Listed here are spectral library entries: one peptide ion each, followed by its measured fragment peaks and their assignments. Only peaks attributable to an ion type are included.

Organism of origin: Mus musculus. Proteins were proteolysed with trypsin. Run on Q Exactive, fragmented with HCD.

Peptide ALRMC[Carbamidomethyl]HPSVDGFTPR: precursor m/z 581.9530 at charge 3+
• m/z:175.120, abundance:8, id:y1+
• m/z:255.146, abundance:8, id:y2-NH3+
• m/z:272.171, abundance:7, id:y2+
• m/z:385.184, abundance:28, id:b6++
• m/z:399.189, abundance:12, id:int PSVD
• m/z:433.712, abundance:9, id:b7++
• m/z:468.221, abundance:14, id:b8-H2O++
• m/z:477.227, abundance:22, id:b8++
• m/z:488.250, abundance:47, id:y9++
• m/z:517.758, abundance:8, id:b9-H2O++
• m/z:575.949, abundance:27, id:precursor-H2O+++
• m/z:577.312, abundance:45, id:y5+
• m/z:584.276, abundance:14, id:b10++
• m/z:632.304, abundance:14, id:b5+
• m/z:692.337, abundance:46, id:y6+
• m/z:741.367, abundance:35, id:a6+
• m/z:769.360, abundance:100, id:b6+
• m/z:791.409, abundance:32, id:y7+
• m/z:878.437, abundance:38, id:y8+
• m/z:975.494, abundance:27, id:y9+
Probability correct: 99%

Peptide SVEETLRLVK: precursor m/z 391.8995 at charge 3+
• m/z:84.045, abundance:5, id:imm E-H2O
• m/z:84.082, abundance:12, id:imm K-NH3
• m/z:86.097, abundance:9, id:imm L/I
• m/z:102.056, abundance:4, id:imm E
• m/z:129.103, abundance:13, id:y1-H2O+
• m/z:130.087, abundance:15, id:y1-NH3+
• m/z:147.113, abundance:18, id:y1+
• m/z:159.113, abundance:100, id:a2+
• m/z:187.108, abundance:13, id:b2+
• m/z:201.124, abundance:3, id:int VE-CO
• m/z:213.088, abundance:3, id:int ET-H2O
• m/z:229.119, abundance:2, id:int VE
• m/z:231.098, abundance:8, id:int ET
• m/z:241.082, abundance:4, id:int EE-H2O
• m/z:246.181, abundance:3, id:y2+
• m/z:259.093, abundance:3, id:int EE
• m/z:359.266, abundance:1, id:y3+
• m/z:365.254, abundance:4, id:y6++
• m/z:420.770, abundance:3, id:y7-H2O++
• m/z:429.776, abundance:5, id:y7++
• m/z:485.291, abundance:29, id:y8-H2O++
• m/z:494.296, abundance:24, id:y8++
• m/z:498.340, abundance:1, id:y4-NH3+
• m/z:515.367, abundance:3, id:y4+
• m/z:543.831, abundance:2, id:y9++
• m/z:628.451, abundance:4, id:y5+
• m/z:729.499, abundance:13, id:y6+
• m/z:858.542, abundance:3, id:y7+
Probability correct: 99%